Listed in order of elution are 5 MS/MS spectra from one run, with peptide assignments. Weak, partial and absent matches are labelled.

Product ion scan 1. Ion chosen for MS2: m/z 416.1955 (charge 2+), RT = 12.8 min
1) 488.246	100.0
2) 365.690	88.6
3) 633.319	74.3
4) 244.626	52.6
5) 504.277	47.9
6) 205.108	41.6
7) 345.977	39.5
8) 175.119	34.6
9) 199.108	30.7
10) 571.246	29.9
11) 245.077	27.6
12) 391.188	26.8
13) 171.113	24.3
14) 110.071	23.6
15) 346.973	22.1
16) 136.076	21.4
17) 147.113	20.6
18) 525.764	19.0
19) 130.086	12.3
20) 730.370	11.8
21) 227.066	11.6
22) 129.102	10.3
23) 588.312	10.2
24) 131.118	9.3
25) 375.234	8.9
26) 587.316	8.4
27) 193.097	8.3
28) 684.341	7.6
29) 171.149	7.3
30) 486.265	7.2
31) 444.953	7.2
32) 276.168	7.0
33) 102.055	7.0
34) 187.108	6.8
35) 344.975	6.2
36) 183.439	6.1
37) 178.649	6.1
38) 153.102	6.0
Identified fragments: [(488.246, "y4+"), (244.626, "y4++"), (175.119, "y1+"), (245.077, "b2+"), (227.066, "b2-H2O+"), (587.316, "y5+"), (102.055, "a1+")]
Top hit: EDVPSER (moderate)
Observed mass: 830.376 Da

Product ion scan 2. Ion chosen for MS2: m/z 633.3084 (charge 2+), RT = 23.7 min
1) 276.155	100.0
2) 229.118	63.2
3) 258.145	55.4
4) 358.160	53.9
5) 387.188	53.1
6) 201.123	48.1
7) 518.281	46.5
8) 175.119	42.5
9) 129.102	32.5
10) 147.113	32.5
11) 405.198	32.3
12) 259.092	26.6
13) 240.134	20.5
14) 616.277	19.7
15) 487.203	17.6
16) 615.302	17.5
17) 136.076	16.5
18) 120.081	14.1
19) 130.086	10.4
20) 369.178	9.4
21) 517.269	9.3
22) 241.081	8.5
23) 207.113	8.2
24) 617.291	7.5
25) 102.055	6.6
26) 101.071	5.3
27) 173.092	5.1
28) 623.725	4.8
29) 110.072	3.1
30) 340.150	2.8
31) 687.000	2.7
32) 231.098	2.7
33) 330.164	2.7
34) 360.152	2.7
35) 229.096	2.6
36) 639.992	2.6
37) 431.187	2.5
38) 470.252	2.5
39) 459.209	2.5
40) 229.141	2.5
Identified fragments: nothing assigned
Top hit: no reliable match
Observed mass: 1264.602 Da

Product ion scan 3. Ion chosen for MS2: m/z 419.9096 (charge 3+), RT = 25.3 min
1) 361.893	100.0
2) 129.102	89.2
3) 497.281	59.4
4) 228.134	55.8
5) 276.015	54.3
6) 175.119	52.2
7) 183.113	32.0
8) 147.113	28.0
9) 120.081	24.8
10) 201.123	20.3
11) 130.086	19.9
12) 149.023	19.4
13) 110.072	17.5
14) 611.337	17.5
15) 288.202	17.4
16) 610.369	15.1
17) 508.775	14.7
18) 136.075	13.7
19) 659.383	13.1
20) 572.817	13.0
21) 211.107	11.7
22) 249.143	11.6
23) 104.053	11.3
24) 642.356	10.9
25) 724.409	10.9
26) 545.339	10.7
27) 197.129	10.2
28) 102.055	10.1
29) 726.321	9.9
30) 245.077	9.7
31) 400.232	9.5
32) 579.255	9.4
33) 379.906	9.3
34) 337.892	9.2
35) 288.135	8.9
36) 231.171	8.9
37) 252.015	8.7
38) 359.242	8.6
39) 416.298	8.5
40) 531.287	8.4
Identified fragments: nothing assigned
Top hit: no reliable match
Observed mass: 1256.707 Da

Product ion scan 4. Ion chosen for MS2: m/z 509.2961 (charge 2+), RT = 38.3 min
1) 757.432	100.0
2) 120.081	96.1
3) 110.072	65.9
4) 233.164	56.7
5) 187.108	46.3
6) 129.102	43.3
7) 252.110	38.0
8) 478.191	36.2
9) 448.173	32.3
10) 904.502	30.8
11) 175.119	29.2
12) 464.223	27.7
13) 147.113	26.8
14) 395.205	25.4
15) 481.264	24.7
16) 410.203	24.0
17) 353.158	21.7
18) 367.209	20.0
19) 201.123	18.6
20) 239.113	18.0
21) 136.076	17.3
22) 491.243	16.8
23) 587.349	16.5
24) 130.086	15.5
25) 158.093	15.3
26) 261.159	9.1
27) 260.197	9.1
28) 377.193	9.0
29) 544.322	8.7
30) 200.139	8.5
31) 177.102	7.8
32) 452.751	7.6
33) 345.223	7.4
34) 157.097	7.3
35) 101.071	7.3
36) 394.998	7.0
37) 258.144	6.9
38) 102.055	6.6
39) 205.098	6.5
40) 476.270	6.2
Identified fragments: [(757.432, "y7+"), (120.081, "imm F"), (233.164, "a2+"), (904.502, "y8+"), (175.119, "y1+"), (158.093, "y1-NH3+"), (261.159, "b2+"), (544.322, "y4+"), (452.751, "y8++"), (101.071, "imm Q")]
Top hit: IFGGVQQLR (low)
Observed mass: 1016.578 Da

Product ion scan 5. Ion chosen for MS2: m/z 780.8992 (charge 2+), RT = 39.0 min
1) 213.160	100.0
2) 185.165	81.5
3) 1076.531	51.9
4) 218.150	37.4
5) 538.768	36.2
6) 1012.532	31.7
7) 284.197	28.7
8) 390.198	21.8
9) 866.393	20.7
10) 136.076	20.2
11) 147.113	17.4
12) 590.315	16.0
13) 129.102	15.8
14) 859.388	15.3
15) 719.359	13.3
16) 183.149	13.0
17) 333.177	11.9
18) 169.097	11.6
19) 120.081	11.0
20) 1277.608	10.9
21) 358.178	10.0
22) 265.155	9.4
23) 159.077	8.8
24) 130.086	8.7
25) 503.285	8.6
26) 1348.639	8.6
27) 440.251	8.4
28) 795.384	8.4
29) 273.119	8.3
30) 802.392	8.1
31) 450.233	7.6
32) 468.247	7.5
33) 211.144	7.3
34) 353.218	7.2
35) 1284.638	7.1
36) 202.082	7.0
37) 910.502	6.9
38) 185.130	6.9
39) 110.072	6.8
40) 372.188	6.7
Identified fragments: nothing assigned
Top hit: unknown
Observed mass: 1559.784 Da

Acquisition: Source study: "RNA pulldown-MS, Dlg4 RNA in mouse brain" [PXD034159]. Sampled organism(s): Mus musculus. The digesting enzyme was trypsin. What were the spectra measured on? Q Exactive HF.